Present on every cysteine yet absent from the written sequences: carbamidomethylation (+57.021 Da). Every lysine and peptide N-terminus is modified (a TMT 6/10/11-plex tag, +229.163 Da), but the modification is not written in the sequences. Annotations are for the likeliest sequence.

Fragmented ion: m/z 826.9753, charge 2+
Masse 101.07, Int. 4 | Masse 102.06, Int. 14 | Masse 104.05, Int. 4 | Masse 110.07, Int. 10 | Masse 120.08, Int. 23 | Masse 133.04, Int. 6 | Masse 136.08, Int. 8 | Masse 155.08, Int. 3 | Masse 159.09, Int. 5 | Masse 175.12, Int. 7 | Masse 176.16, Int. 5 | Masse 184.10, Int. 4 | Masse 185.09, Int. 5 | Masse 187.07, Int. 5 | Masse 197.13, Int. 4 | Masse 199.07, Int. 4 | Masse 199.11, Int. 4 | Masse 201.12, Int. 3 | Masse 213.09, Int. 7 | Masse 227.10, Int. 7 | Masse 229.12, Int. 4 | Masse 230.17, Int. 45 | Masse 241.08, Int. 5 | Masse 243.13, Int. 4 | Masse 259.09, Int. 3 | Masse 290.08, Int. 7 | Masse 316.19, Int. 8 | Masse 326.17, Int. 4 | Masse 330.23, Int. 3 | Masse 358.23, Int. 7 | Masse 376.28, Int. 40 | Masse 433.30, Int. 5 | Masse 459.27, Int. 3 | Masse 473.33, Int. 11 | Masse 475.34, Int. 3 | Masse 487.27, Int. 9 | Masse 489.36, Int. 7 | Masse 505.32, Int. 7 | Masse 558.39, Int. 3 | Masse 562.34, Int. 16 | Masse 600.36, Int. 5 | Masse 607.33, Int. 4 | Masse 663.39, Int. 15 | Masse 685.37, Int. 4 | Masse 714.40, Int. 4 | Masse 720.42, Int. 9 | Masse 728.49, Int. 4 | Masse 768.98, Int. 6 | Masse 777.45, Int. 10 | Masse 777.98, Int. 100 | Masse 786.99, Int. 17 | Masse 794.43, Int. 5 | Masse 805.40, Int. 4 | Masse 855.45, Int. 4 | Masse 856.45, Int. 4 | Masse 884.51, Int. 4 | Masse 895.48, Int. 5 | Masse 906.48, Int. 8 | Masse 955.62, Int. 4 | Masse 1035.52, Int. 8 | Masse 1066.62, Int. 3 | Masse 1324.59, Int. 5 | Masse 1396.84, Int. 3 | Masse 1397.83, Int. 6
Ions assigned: [(376.28, "y1"), (489.36, "y2"), (358.23, "b1"), (487.27, "b2"), (600.36, "b3"), (714.40, "b5"), (884.51, "b7"), (728.49, "y5-H3PO4"), (955.62, "y8-H3PO4"), (1066.62, "b9-H3PO4"), (330.23, "a1"), (459.27, "a2"), (777.98, "precursor-H3PO4++"), (101.07, "Q immonium"), (102.06, "E immonium"), (230.17, "intact tag")]
Interpretation: QELGGLGIS(ph)IK
Conf.: very high
Chemical formula: C65[13C]8H128N15[15N]2O23P; Calculated mass: 1651.9316 Da; Error: +2.7 ppm; Intensity explained: 45%; Cleavages seen: 7 of 10; Protein: Beta-1-syntrophin (Sntb1, Q99L88); Location: 117-127; Species: Mus musculus; Order not fixed by the main ion series: L6-G7, I8-S9

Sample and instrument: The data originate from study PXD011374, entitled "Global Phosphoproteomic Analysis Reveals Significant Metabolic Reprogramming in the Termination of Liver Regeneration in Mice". The biological material was derived from Mus musculus. Experimental condition: material: liver; extract: phosphopeptides (IMAC enrichment). Digested with trypsin. Acquisition details: instrument Q Exactive Plus, fragmentation HCD.